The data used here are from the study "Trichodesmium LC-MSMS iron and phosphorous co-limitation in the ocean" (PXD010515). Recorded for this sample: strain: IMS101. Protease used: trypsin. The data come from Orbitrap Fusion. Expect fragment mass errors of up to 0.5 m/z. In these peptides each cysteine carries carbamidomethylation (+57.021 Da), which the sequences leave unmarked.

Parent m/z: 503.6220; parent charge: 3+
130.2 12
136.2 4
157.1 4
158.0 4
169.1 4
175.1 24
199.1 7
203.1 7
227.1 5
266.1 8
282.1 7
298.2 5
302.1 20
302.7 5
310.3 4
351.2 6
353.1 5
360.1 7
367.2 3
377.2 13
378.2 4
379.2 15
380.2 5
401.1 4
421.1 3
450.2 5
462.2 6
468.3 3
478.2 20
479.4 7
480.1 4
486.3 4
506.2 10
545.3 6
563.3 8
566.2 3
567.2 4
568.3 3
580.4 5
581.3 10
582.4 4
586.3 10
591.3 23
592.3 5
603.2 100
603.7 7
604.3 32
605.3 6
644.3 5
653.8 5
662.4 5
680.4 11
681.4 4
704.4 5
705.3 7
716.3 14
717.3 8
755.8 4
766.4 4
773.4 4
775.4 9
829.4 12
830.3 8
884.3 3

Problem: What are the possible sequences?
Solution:
1. TTPPAIVLLPEAMR (prob. 99%)

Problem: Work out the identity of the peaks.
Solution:
y1: 175.1
y3: 377.2
y4: 506.2
y5: 603.2
y5++: 302.1
y6: 716.3
y7: 829.4
y12++: 653.8
y13++: 704.4
b2: 203.1
b5: 468.3
b6: 581.3
b7: 680.4
y1-H2O: 157.1
y3-NH3: 360.1
y5-NH3: 586.3
b3-H2O: 282.1
b4-H2O: 379.2
b5-H2O: 450.2
b6-H2O: 563.3
b8-H2O: 775.4
y3 isotope: 378.2
b4-H2O isotope: 380.2
b6 isotope: 582.4
b7 isotope: 681.4
y6 isotope: 717.3
y7 isotope: 830.3

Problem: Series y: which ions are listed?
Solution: y1, y3, y4, y5, y6, y7, y12 and y13.

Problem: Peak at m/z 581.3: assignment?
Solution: The ion at m/z 581.3 is b6, corresponding to the first 6 residues (TTPPAI), charge 1+.